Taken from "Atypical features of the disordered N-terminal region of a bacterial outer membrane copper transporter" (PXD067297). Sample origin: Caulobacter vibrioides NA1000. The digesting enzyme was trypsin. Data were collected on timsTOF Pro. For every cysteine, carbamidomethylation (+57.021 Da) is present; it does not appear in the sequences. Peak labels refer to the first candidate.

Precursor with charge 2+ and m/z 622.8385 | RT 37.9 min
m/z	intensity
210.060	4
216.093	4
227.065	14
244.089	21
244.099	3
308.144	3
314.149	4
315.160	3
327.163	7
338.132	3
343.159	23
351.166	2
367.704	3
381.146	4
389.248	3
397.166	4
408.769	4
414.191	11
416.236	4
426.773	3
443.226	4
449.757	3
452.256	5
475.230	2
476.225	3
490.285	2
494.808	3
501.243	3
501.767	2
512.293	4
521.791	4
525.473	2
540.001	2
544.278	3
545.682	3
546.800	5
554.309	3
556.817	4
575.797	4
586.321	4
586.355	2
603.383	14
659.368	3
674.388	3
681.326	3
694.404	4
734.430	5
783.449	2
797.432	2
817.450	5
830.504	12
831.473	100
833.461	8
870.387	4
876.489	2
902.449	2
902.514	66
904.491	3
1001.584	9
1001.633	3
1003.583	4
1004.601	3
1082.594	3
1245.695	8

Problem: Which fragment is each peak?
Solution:
- 389.248: y(3) +TLR
- 603.383: y(5) +LT
- 734.430: y(6) +M
- 831.473: y(7) +P
- 416.236: y(7)^2+
- 902.514: y(8) +A
- 1001.584: y(9) +V
- 244.089: b(2) +DQ
- 343.159: b(3) +V
- 414.191: b(4) +A
- 586.355: y(5)-NH3
- 556.817: y(10)-NH3^2+
- 227.065: b(2)-NH3
- 397.166: b(4)-NH3
- 216.093: a(2)
- 315.160: a(3)
- 544.278: int PMLTT

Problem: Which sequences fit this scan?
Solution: DQVAPMLTTLR (prob. 99%)

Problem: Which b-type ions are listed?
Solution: b2, b3 and b4.